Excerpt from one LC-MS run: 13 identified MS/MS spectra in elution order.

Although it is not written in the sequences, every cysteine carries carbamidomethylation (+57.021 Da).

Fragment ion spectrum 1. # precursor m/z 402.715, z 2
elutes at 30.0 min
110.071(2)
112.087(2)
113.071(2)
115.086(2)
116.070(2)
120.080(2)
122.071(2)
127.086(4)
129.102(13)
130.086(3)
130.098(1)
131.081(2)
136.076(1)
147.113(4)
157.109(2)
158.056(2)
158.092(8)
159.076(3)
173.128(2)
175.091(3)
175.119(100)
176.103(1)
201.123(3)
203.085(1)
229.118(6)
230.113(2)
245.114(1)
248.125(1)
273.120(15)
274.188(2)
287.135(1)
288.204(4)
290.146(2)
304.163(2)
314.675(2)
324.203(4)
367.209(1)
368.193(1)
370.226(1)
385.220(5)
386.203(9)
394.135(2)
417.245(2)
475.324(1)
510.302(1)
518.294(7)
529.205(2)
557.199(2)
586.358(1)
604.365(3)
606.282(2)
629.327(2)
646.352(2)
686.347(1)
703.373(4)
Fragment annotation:
175.119 y1+ +R
304.163 y2+ +E
417.245 y3+ +I
518.294 y4+ +T
646.352 y5+ +Q
703.373 y6+ +G
159.076 b2+ +TG
287.135 b3+ +Q
157.109 y1-H2O+
158.092 y1-NH3+
629.327 y5-NH3+
314.675 y5-H2O++
686.347 y6-NH3+
131.081 a2+
230.113 int. QT
112.087 imm(R-NH3)
Hits:
  TGQTIER	99%
Mods: none
Matched intensity: 55%
Backbone bonds with an ion: 6 of 6
Order not fixed by the main ion series: none

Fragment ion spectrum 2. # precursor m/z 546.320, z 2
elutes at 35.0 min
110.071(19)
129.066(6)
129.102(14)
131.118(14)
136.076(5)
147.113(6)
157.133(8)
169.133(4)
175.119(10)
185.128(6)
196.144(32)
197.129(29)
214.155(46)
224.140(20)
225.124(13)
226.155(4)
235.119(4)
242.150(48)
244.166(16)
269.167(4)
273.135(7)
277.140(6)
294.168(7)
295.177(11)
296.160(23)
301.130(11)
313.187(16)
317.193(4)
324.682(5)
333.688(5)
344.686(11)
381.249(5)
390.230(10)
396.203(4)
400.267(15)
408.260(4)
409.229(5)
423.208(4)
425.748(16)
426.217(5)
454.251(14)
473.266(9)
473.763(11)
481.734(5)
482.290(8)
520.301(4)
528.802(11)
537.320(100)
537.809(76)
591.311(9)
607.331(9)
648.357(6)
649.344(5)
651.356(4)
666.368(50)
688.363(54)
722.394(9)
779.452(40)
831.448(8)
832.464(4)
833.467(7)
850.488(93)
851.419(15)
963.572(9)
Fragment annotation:
147.113 y1+ +K
244.166 y2+ +P
400.267 y3+ +R
537.320 y4+ +H
269.167 y4++
666.368 y5+ +E
333.688 y5++
779.452 y6+ +L
390.230 y6++
850.488 y7+ +A
425.748 y7++
963.572 y8+ +L
482.290 y8++
242.150 b2+ +QL
313.187 b3+ +A
473.266 b8++
129.102 y1-H2O+
226.155 y2-H2O+
520.301 y4-NH3+
648.357 y5-H2O+
649.344 y5-NH3+
324.682 y5-H2O++
833.467 y7-NH3+
224.140 b2-H2O+
225.124 b2-NH3+
295.177 b3-H2O+
296.160 b3-NH3+
408.260 b4-H2O+
831.448 b7-NH3+
214.155 a2+
537.809 precursor-NH3++
157.133 int. LA-CO
185.128 int. LA
294.168 int. HR
423.208 int. EHR
110.071 imm(H)
Hits:
  QLALEHRPK	99%
Mods: none
Matched intensity: 71%
Backbone bonds with an ion: 8 of 8
Order not fixed by the main ion series: none

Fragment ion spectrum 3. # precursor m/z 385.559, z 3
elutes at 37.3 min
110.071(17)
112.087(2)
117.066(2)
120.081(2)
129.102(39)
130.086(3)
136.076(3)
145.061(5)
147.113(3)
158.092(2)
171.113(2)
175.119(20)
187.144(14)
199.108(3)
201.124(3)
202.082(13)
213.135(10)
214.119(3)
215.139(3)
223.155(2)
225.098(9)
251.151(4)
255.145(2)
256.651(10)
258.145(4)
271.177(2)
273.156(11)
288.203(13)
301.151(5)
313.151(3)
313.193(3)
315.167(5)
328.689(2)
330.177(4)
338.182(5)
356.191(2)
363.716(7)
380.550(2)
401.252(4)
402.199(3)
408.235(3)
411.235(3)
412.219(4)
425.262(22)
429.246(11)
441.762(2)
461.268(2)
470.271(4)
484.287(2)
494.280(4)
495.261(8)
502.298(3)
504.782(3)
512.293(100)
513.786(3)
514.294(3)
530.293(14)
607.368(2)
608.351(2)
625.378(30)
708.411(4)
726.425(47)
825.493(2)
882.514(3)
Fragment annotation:
175.119 y1+ +R
288.203 y2+ +L
425.262 y3+ +H
213.135 y3++
512.293 y4+ +S
256.651 y4++
625.378 y5+ +I
313.193 y5++
726.425 y6+ +T
363.716 y6++
825.493 y7+ +V
882.514 y8+ +G
441.762 y8++
470.271 y9++ +G
513.786 y10++ +S
273.156 b3+ +KSG
330.177 b4+ +G
429.246 b5+ +V
530.293 b6+ +T
158.092 y1-NH3+
271.177 y2-NH3+
408.235 y3-NH3+
494.280 y4-H2O+
607.368 y5-H2O+
608.351 y5-NH3+
708.411 y6-H2O+
461.268 y9-H2O++
504.782 y10-H2O++
199.108 b2-NH3+
255.145 b3-H2O+
313.151 b4-NH3+
411.235 b5-H2O+
412.219 b5-NH3+
401.252 a5+
502.298 a6+
117.066 int. SG-CO
145.061 int. SG
187.144 int. TI-CO
201.124 int. VT
202.082 int. SGG
214.119 int. GGV
215.139 int. TI
223.155 int. HL-CO
225.098 int. SH
251.151 int. HL
258.145 int. GVT
301.151 int. SGGV
315.167 int. GGVT
338.182 int. ISH
110.071 imm(H)
112.087 imm(R-NH3)
Hits:
  KSGGVTISHLR	99%
Mods: none
Matched intensity: 86%
Backbone bonds with an ion: 10 of 10
Order not fixed by the main ion series: none

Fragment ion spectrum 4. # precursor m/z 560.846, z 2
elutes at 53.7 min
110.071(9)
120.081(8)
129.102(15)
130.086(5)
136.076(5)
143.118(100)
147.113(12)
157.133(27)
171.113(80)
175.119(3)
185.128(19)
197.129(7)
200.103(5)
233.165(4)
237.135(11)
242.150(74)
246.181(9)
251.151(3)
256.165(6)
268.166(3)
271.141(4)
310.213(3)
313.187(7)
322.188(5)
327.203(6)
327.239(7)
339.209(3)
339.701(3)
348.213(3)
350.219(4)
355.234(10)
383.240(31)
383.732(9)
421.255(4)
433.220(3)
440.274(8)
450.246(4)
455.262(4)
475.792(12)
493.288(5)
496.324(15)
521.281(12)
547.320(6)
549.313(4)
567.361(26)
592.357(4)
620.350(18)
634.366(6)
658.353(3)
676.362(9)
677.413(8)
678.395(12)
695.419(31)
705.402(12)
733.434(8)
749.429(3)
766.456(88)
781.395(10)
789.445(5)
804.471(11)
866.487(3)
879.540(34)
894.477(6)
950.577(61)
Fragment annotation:
147.113 y1+ +K
246.181 y2+ +V
383.240 y3+ +H
496.324 y4+ +L
567.361 y5+ +A
695.419 y6+ +Q
348.213 y6++
766.456 y7+ +A
383.732 y7++
879.540 y8+ +L
440.274 y8++
950.577 y9+ +A
475.792 y9++
171.113 b2+ +AV
242.150 b3+ +A
355.234 b4+ +L
129.102 y1-H2O+
130.086 y1-NH3+
678.395 y6-NH3+
339.701 y6-NH3++
749.429 y7-NH3+
143.118 a2+
327.239 a4+
157.133 int. AL-CO
185.128 int. AL
200.103 int. AQ
237.135 int. HV
251.151 int. LH
256.165 int. ALA
271.141 int. AQA
313.187 int. LAQ
322.188 int. ALH
350.219 int. LHV
421.255 int. ALHV
450.246 int. QALH
110.071 imm(H)
Hits:
  AVALAQALHVK	99%
Mods: none
Matched intensity: 81%
Backbone bonds with an ion: 9 of 10
Order not fixed by the main ion series: A1-V2
Apparently also in the isolation window: VRQPNGELLETTIGR (3+), giving y1+ 175.119, y5+ 547.320, y6+ 676.362, b7+ 781.395, y7+ 789.445, b8+ 894.477

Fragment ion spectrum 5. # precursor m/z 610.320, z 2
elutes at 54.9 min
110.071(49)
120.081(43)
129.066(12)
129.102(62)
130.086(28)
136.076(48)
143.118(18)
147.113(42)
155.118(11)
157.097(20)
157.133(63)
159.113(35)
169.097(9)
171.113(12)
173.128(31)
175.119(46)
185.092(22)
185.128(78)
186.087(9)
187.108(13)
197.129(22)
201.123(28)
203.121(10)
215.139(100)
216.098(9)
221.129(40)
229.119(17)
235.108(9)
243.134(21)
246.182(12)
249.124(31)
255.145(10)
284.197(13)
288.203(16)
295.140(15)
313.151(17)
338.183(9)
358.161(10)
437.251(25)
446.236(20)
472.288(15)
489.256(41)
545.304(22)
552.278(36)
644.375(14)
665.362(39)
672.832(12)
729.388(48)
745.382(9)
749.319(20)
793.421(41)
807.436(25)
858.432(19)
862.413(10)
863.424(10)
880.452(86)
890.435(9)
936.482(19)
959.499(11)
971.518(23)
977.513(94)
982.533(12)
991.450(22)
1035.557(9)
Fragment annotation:
175.119 y1+ +R
338.183 y2+ +Y
437.251 y3+ +V
552.278 y4+ +D
665.362 y5+ +I
793.421 y6+ +Q
880.452 y7+ +S
977.513 y8+ +P
489.256 y8++
243.134 b2+ +EI
863.424 y7-NH3+
959.499 y8-H2O+
215.139 a2+
295.140 int. PSQ-H2O
313.151 int. PSQ
136.076 imm(Y)
Hits:
  EIPSQIDVYR	99%
Mods: none
Matched intensity: 37%
Backbone bonds with an ion: 8 of 9
Order not fixed by the main ion series: E1-I2
Apparently also in the isolation window: ALVEYVVNQGK (2+), giving y1+ 147.113, b2+ 185.128, b3+ 284.197, y4+ 446.236, y5+ 545.304, y6+ 644.375, y7+ 807.436, y8+ 936.482

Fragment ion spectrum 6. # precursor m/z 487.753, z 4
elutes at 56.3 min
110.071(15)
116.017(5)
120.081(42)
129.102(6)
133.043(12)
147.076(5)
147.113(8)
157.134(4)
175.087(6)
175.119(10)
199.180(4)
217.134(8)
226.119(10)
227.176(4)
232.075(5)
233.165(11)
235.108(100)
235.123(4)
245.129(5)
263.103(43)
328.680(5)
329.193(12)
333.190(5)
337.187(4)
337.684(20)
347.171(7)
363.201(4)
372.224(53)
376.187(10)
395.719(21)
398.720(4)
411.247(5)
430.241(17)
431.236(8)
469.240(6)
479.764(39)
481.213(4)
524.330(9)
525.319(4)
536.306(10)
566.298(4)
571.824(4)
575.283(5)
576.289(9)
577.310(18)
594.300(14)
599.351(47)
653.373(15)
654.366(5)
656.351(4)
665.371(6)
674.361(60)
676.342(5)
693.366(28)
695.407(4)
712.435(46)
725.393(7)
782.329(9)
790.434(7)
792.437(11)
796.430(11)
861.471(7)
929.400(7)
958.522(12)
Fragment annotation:
175.119 y1+ +R
411.247 y3+ +VH
524.330 y4+ +L
653.373 y5+ +E
790.434 y6+ +H
395.719 y6++
861.471 y7+ +A
431.236 y7++
958.522 y8+ +P
479.764 y8++
536.306 y9++ +L
571.824 y10++ +A
347.171 b3+ +FAQ
575.283 b5+ +LD
110.071 imm(H)
120.081 imm(F)
133.043 imm(C(cam))
Hits:
  FAQLDACALPAHELVHR	99%
Mods: only the fixed ones
Matched intensity: 25%
Backbone bonds with an ion: 11 of 16
Order not fixed by the main ion series: F1-Q3, L4-D5, A6-C7, V15-H16

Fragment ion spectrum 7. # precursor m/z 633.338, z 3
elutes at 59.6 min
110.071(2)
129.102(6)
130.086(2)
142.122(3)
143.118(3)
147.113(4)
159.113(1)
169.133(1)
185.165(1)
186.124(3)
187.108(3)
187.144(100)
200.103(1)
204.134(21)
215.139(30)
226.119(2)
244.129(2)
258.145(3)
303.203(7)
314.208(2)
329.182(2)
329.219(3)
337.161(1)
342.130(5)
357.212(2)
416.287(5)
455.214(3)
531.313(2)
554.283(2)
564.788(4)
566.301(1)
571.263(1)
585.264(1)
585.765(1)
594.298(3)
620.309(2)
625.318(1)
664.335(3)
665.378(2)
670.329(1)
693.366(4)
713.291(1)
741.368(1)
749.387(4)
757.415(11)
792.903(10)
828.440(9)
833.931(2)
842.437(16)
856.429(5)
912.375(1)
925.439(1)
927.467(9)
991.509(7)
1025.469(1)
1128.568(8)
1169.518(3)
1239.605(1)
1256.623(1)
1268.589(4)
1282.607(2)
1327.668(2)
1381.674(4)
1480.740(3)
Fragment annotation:
147.113 y1+ +K
204.134 y2+ +G
303.203 y3+ +V
416.287 y4+ +L
531.313 y5+ +D
757.415 y7+ +PE
828.440 y8+ +A
991.509 y9+ +Y
1128.568 y10+ +H
564.788 y10++
1256.623 y11+ +Q
1327.668 y12+ +A
664.335 y12++
749.387 y14++ +GI
792.903 y15++ +S
842.437 y16++ +V
215.139 b2+ +TI
314.208 b3+ +V
129.102 y1-H2O+
130.086 y1-NH3+
186.124 y2-H2O+
187.108 y2-NH3+
1239.605 y11-NH3+
620.309 y11-NH3++
1480.740 y14-NH3+
833.931 y16-NH3++
187.144 a2+
200.103 int. AQ
226.119 int. VSG-H2O
244.129 int. VSG
258.145 int. SGI
329.182 int. SGIA
337.161 int. AQH
342.130 int. PED
357.212 int. IVSG
455.214 int. PEDL
554.283 int. PEDLV
110.071 imm(H)
Hits:
  TIVSGIAQHYAPEDLVGK	99%
Mods: none
Matched intensity: 82%
Backbone bonds with an ion: 14 of 17
Order not fixed by the main ion series: T1-I2, G5-I6, P12-E13

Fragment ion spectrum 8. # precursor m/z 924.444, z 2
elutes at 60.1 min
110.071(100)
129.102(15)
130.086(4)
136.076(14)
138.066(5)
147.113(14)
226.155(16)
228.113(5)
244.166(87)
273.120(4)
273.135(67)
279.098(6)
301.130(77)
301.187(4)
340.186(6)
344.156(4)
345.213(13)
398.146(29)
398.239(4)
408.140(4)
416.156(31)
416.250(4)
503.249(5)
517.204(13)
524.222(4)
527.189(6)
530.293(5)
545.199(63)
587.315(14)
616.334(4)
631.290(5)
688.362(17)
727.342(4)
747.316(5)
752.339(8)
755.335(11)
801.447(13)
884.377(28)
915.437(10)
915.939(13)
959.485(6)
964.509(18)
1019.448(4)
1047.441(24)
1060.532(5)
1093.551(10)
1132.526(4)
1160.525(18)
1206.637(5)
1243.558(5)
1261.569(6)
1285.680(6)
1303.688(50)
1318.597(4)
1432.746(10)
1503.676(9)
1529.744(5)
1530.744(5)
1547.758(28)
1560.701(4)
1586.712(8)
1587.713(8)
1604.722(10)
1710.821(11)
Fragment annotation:
147.113 y1+ +K
244.166 y2+ +P
345.213 y3+ +T
416.250 y4+ +A
530.293 y5+ +N
587.315 y6+ +G
688.362 y7+ +T
801.447 y8+ +L
964.509 y9+ +Y
1093.551 y10+ +E
1206.637 y11+ +L
1303.688 y12+ +P
1547.758 y14+ +DE
1710.821 y15+ +Y
301.130 b2+ +HY
416.156 b3+ +D
545.199 b4+ +E
755.335 b6+ +PL
884.377 b7+ +E
1047.441 b8+ +Y
524.222 b8++
1160.525 b9+ +L
1261.569 b10+ +T
631.290 b10++
1318.597 b11+ +G
1503.676 b13+ +NA
752.339 b13++
1604.722 b14+ +T
129.102 y1-H2O+
130.086 y1-NH3+
226.155 y2-H2O+
398.239 y4-H2O+
1285.680 y12-H2O+
1529.744 y14-H2O+
1530.744 y14-NH3+
398.146 b3-H2O+
527.189 b4-H2O+
1243.558 b10-H2O+
1586.712 b14-H2O+
273.135 a2+
517.204 a4+
727.342 a6+
1019.448 a8+
1132.526 a9+
915.437 precursor-H2O++
915.939 precursor-NH3++
273.120 int. TGN
279.098 int. YD
340.186 int. EPL
344.156 int. TGNA
408.140 int. YDE
503.249 int. PLEY
616.334 int. PLEYL
110.071 imm(H)
136.076 imm(Y)
1587.713 b14-H2O+ 13C
Hits:
  HYDEPLEYLTGNATPK	99%
Mods: none
Matched intensity: 96%
Backbone bonds with an ion: 15 of 15
Order not fixed by the main ion series: none

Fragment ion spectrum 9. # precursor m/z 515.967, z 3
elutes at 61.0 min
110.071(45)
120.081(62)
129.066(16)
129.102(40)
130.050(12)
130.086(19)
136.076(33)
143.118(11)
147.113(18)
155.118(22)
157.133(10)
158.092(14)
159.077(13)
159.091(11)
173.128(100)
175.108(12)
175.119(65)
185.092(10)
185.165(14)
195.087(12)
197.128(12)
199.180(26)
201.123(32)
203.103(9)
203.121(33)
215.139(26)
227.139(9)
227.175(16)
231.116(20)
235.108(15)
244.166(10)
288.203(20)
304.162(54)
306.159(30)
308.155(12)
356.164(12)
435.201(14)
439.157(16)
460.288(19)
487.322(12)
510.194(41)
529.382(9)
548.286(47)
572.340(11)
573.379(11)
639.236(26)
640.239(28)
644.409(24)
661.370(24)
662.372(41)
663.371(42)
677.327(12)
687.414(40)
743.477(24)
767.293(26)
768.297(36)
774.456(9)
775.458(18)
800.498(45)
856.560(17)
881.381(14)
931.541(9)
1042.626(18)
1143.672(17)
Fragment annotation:
175.119 y1+ +R
529.382 y4+ +IIK
644.409 y5+ +D
743.477 y6+ +V
856.560 y7+ +L
1042.626 y9+ +GE
1143.672 y10+ +T
572.340 y10++
201.123 b2+ +SI
158.092 y1-NH3+
173.128 a2+
Hits:
  SITTTGELVDIIKR	99%
Mods: none
Matched intensity: 22%
Backbone bonds with an ion: 8 of 13
Order not fixed by the main ion series: S1-I2, G6-E7, I11-K13

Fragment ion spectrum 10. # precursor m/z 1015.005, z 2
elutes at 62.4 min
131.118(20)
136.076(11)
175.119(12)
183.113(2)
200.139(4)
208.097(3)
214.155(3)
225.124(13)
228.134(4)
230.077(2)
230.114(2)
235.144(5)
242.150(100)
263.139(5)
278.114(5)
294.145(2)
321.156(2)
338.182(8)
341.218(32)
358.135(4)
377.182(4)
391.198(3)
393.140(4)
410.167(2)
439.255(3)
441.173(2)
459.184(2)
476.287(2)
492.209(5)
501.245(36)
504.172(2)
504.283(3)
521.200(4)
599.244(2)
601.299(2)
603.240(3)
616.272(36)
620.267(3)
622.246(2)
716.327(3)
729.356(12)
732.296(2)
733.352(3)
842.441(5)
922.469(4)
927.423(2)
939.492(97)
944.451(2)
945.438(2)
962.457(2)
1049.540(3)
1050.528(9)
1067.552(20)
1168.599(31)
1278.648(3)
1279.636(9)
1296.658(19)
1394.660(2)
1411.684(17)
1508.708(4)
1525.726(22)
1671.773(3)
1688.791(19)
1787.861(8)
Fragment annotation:
175.119 y1+ +R
338.182 y2+ +Y
501.245 y3+ +Y
616.272 y4+ +D
729.356 y5+ +I
842.441 y6+ +L
939.492 y7+ +P
1067.552 y8+ +Q
1168.599 y9+ +T
1296.658 y10+ +Q
1411.684 y11+ +D
1525.726 y12+ +N
1688.791 y13+ +Y
1787.861 y14+ +V
242.150 b2+ +LQ
341.218 b3+ +V
504.283 b4+ +Y
733.352 b6+ +ND
962.457 b8+ +QT
321.156 y2-NH3+
599.244 y4-NH3+
922.469 y7-NH3+
1049.540 y8-H2O+
1050.528 y8-NH3+
1278.648 y10-H2O+
1279.636 y10-NH3+
1394.660 y11-NH3+
1508.708 y12-NH3+
1671.773 y13-NH3+
225.124 b2-NH3+
601.299 b5-NH3+
716.327 b6-NH3+
944.451 b8-H2O+
945.438 b8-NH3+
214.155 a2+
476.287 a4+
200.139 int. QV-CO
228.134 int. QV
230.077 int. ND
230.114 int. QT
235.144 int. VY-CO
263.139 int. VY
278.114 int. YN
358.135 int. NDQ
377.182 int. VYN
391.198 int. QVY
393.140 int. YND
439.255 int. PLID
459.184 int. NDQT
492.209 int. VYND
521.200 int. YNDQ
136.076 imm(Y)
Hits:
  LQVYNDQTQPLIDYYR	99%
Mods: none
Matched intensity: 93%
Backbone bonds with an ion: 14 of 15
Order not fixed by the main ion series: L1-Q2

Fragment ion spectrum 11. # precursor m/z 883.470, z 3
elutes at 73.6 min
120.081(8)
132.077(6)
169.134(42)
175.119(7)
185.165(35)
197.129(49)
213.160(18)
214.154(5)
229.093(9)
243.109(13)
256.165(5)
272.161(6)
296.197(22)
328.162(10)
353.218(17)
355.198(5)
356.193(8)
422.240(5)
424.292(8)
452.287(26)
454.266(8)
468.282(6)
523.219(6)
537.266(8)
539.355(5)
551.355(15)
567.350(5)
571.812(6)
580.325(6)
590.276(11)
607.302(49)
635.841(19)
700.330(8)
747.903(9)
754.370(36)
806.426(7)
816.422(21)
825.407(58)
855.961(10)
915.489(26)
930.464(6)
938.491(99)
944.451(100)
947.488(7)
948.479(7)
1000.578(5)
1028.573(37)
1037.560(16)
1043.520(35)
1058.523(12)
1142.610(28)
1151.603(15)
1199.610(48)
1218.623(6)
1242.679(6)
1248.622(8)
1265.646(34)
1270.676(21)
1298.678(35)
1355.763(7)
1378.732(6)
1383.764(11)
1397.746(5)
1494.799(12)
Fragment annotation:
175.119 y1+ +R
607.302 y5+
754.370 y6+ +F
825.407 y7+ +A
938.491 y8+ +L
1037.560 y9+ +V
1151.603 y10+ +N
1265.646 y11+ +N
1378.732 y12+ +I
1218.623 y22++
213.160 b2+ +VI
816.422 b8+
915.489 b9+ +V
1028.573 b10+ +I
1142.610 b11+ +N
571.812 b11++
1270.676 b12+ +Q
635.841 b12++
1383.764 b13+ +I
806.426 b15++ +NN
855.961 b16++ +V
590.276 y5-NH3+
1248.622 y11-NH3+
185.165 a2+
1000.578 a10+
1242.679 a12+
1355.763 a13+
229.093 int. NN
243.109 int. NQ
328.162 int. NNV
356.193 int. INQ
120.081 imm(F)
Hits:
  VISTGRSDVINQINNVLAFPGMFR	98%
Mods: none
Matched intensity: 55%
Backbone bonds with an ion: 14 of 23
Protein match: NAD-dependent malic enzyme (GQ588_06390, A0A857DG73)
Position in protein: 310-333
Order not fixed by the main ion series: V1-I2, S3-D8, P20-F23

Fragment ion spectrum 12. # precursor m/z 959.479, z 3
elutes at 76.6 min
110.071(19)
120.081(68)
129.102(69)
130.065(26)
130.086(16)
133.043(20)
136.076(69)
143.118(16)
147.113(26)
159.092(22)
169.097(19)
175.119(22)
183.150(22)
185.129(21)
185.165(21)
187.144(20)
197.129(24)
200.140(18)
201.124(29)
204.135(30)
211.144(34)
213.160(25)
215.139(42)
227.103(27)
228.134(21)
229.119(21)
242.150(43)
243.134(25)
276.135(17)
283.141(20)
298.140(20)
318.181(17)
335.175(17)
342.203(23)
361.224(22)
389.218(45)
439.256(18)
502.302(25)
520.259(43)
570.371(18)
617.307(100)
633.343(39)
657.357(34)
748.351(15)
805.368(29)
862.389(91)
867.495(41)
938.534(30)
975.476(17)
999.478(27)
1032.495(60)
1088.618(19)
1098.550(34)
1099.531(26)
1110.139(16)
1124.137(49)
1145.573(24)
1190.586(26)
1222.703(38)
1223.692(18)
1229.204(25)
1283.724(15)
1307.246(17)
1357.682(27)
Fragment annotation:
147.113 y1+ +K
204.135 y2+ +G
335.175 y3+ +M
520.259 y5+ +NA
617.307 y6+ +P
748.351 y7+ +M
805.368 y8+ +G
862.389 y9+ +G
975.476 y10+ +I
1032.495 y11+ +G
1145.573 y12+ +L
185.129 b2+ +IA
242.150 b3+ +G
389.218 b4+ +F
502.302 b5+ +I
633.343 b6+ +M
129.102 y1-H2O+
130.086 y1-NH3+
361.224 a4+
228.134 int. GIG
276.135 int. AGF
283.141 int. PNA
318.181 int. GFI
342.203 int. ELV
439.256 int. PELV
120.081 imm(F)
133.043 imm(C(cam))
Hits:
  IAGFIMPELVDGSCIQLGIGGMPNAMGK	99%
Mods: only the fixed ones
Matched intensity: 49%
Backbone bonds with an ion: 16 of 27
Order not fixed by the main ion series: I1-A2, P7-Q16, N24-A25

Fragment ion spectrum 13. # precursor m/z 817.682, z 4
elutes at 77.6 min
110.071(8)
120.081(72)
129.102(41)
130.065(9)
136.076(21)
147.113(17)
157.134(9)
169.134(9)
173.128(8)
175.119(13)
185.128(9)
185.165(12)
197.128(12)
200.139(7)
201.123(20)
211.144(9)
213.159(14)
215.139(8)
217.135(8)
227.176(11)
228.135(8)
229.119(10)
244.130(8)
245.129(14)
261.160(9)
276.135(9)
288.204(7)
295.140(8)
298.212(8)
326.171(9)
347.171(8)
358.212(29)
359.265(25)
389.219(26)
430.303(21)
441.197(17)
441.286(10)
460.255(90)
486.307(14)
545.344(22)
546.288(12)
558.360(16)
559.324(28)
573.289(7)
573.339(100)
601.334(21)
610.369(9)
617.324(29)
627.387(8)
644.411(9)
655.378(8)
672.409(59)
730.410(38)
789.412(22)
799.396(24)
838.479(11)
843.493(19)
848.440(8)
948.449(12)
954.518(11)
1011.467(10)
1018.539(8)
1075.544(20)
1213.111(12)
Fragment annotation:
175.119 y1+ +R
288.204 y2+ +L
546.288 y4+ +EE
617.324 y5+ +A
730.410 y6+ +I
843.493 y7+ +I
789.412 y27++++
227.176 b2+ +LI
610.369 b5+ +FHV
838.479 b7+ +LD
848.440 b15++
1075.544 b19++
1213.111 b21++ +FQ
954.518 y8-NH3+
298.212 int. IIA
326.171 int. DPL
389.219 int. FQI
110.071 imm(H)
120.081 imm(F)
Hits:
  LIFHVLDIAGSEERDPLEDFQIIAEELR	90%
Mods: none
Matched intensity: 30%
Backbone bonds with an ion: 12 of 27
Order not fixed by the main ion series: F3-V5, L6-D7, I8-D15, P16-D19, F20-Q21

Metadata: Digest: trypsin. Instrument = Orbitrap Exploris 480; fragmentation = HCD.